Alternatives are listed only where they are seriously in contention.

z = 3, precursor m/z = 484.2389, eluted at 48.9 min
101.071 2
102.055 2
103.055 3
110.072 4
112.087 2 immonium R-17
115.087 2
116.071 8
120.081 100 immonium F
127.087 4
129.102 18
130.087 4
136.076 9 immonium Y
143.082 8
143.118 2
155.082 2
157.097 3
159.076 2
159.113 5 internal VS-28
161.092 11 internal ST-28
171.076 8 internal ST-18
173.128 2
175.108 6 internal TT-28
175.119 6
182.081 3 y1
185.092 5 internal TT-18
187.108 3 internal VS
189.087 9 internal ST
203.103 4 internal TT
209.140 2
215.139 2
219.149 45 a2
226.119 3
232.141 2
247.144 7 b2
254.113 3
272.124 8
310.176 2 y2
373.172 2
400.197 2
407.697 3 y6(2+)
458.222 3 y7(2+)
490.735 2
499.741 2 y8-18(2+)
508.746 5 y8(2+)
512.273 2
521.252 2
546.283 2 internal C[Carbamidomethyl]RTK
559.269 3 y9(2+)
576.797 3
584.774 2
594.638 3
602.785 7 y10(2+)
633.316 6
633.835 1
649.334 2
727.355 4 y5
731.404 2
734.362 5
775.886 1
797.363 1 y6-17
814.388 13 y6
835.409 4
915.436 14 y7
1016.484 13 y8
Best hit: FVSTTTSC[Carbamidomethyl]RTKY (secure, 99%)
Elemental formula: C62H99N17O21S | Order taken from the database: F1-V2, C8-T10

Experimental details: The sample under study is from Homo sapiens. Archaeological human dental calculus was analysed by shotgun proteomics to detect the milk whey protein beta-lactoglobulin as a direct, species-specific biomarker of dairy consumption. Individuals from many historic populations spanning the Bronze Age to the 19th century were surveyed. This dataset holds the Q Exactive runs of calculus extracts together with extraction and instrument blanks. Dental calculus decalcified and digested with trypsin using a FASP protocol modified for degraded samples; nanoUPLC on EASY-Spray PepMap C18 (50 cm), 2–40% acetonitrile gradient; Q Exactive data-dependent top-15 HCD acquisition. Fragmentation technique: HCD.